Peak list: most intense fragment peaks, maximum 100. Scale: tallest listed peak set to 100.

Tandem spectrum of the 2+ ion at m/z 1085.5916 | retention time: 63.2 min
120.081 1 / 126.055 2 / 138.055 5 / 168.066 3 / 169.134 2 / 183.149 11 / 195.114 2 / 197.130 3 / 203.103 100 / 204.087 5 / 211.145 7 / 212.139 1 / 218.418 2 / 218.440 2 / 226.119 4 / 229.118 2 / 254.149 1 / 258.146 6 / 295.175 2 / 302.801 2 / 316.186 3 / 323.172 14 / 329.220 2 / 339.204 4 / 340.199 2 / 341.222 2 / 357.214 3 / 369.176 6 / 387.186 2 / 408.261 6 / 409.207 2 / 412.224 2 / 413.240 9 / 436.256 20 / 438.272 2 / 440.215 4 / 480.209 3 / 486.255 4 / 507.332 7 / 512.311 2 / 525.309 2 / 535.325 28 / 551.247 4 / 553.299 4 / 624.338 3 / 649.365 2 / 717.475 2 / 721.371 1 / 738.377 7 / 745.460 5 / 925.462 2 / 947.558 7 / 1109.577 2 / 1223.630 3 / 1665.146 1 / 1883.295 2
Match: SGLVEPVGDALANPPQLVPLPS
Assignment confidence: fairly high, 90%
Elemental formula: C98H160N24O31
Monoisotopic mass: 2169.1681 Da
Precursor mass error: +0.2 ppm
Share of listed intensity explained: 77%
Backbone bonds with an ion: 10 of 21
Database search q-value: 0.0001
Neutral mass: 2169.169 Da
Specificity: one end was not made by the enzyme
Order not shown by the fragments: S1-L3, P6-A10, L11-A12, P14-L17, P21-S22
Fragment matches: 169.134 = internal-PV-CO | 183.149 = internal-PL-CO | 195.114 = internal-PP | 197.130 = internal-PV | 203.103 = y2 | 211.145 = internal-PL | 226.119 = internal-PQ | 229.118 = internal-VE | 254.149 = internal-PVG | 258.146 = b3 | 316.186 = y3 | 323.172 = internal-PPQ | 329.220 = a4 | 339.204 = b4-H2O | 357.214 = b4 | 369.176 = internal-PVGD | 413.240 = y4 | 436.256 = internal-PPQL | 438.272 = internal-PQLV | 440.215 = internal-PVGDA | 486.255 = b5 | 512.311 = y5 | 535.325 = internal-PPQLV | 553.299 = internal-PVGDAL | 925.462 = b10 | 947.558 = y9 | 1109.577 = b12 | 1223.630 = b13

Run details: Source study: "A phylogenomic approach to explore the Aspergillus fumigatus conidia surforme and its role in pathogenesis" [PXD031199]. Experimental condition: material: conidial surface peptides (trypsin shaving); medium: potato dextrose agar. Digestion enzyme: trypsin. The instrument used was Q Exactive HF.